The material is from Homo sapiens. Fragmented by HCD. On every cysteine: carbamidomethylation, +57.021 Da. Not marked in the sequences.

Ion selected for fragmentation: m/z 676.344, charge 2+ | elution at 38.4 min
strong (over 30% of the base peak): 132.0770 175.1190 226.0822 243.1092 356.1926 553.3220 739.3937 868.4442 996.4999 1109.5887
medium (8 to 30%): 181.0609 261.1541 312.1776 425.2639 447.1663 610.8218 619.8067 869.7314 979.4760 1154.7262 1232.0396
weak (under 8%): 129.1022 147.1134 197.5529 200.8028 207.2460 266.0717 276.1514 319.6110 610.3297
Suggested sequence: NQLQEWQLHR (0.99)
Monoisotopic mass: 1350.6793 Da; Share of listed intensity explained: 76%; Bonds covered: 8 of 9; Source protein: Leucine-rich repeat-containing protein 39 (LRRC39, Q96DD0); Position in protein: 83-92; Neutral mass: 1350.673 Da; Stretches of unproven order: N1-Q2
Peak annotations:
175.1190	y1
312.1776	y2
425.2639	y3
553.3220	y4
739.3937	y5
868.4442	y6
996.4999	y7
1109.5887	y8
243.1092	b2
356.1926	b3
979.4760	y7-NH3
226.0822	b2-NH3